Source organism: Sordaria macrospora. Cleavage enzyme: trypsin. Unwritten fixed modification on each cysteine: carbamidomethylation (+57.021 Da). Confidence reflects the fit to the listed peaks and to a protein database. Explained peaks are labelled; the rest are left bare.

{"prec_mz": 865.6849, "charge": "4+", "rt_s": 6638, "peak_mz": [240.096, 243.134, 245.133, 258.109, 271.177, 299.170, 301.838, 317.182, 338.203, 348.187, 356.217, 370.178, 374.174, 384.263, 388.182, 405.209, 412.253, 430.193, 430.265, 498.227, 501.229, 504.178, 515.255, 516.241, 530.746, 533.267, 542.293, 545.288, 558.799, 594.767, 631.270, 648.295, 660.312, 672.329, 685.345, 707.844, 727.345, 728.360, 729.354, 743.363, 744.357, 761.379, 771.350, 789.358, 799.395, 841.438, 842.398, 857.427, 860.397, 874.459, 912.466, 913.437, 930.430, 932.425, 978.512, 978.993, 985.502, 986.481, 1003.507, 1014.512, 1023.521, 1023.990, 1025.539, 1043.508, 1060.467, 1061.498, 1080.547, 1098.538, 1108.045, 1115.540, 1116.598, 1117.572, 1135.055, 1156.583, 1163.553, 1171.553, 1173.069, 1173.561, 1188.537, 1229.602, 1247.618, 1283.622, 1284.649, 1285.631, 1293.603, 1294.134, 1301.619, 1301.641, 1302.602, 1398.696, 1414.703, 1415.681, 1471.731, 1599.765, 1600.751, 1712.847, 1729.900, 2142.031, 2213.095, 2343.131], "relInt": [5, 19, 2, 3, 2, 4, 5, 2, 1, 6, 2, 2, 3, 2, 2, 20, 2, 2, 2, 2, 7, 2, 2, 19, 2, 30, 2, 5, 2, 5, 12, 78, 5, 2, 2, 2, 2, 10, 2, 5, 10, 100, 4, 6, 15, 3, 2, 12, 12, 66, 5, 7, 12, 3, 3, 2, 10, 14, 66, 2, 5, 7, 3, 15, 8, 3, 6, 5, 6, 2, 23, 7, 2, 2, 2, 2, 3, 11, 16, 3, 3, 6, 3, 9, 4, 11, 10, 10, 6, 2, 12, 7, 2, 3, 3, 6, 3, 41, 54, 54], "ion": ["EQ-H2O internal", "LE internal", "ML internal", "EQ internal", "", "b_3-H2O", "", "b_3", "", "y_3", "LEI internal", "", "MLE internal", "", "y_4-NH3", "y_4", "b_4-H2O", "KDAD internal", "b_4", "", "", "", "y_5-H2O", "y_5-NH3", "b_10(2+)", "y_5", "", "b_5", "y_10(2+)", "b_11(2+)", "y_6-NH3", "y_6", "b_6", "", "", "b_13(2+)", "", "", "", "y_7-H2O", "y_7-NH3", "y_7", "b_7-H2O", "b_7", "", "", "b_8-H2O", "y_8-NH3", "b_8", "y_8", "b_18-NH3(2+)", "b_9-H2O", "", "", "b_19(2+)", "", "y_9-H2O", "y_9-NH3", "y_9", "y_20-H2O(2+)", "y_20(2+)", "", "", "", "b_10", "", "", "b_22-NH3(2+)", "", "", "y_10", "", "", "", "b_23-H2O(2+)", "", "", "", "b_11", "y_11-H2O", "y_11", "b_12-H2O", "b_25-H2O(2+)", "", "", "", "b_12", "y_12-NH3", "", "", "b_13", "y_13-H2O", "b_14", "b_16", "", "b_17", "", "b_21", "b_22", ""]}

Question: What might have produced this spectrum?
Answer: STKLDDEAAEQLLGGAIKDADAMLEIIDQGNSK - confident

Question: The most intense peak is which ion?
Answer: That's y_7 at m/z 761.379, in other words the last 7 residues (IDQGNSK), charge 1+.

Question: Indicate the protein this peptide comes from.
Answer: 3'(2'),5'-bisphosphate nucleotidase (SMACR_00652, A0A8S8ZY43), residues 170 to 202.